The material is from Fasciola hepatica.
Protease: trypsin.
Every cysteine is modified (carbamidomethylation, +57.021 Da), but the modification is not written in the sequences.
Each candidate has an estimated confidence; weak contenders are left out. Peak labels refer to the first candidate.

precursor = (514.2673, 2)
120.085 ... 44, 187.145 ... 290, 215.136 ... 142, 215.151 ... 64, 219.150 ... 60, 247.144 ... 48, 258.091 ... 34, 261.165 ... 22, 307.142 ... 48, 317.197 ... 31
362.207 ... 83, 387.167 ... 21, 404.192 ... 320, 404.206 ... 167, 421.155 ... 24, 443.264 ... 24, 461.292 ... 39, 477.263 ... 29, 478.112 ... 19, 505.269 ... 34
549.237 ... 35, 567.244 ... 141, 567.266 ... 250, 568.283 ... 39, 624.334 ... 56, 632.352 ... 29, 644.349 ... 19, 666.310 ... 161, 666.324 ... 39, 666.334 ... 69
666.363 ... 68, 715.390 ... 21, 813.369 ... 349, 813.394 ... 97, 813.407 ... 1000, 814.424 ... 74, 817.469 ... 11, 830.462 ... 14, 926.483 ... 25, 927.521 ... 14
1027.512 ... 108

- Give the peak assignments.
  - y2, 307.142
- y3, 404.192
- y4, 567.266
- y5, 666.324
- y6, 813.394
- y7, 926.483
- b2, 215.136
- b3, 362.207
- b5, 624.334
- y3-17, 387.167
- b4-18, 443.264
- a2, 187.145
- prec-18(2+), 505.269
- internal YPC, 421.155

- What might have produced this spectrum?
  TLFVYPCK
Assignment confidence: 0.99

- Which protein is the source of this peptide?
  Profilin (D915_008168, A0A4E0RUP9), residues 87 to 94.

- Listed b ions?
  b2, b3 and b5.

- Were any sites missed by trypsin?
  No.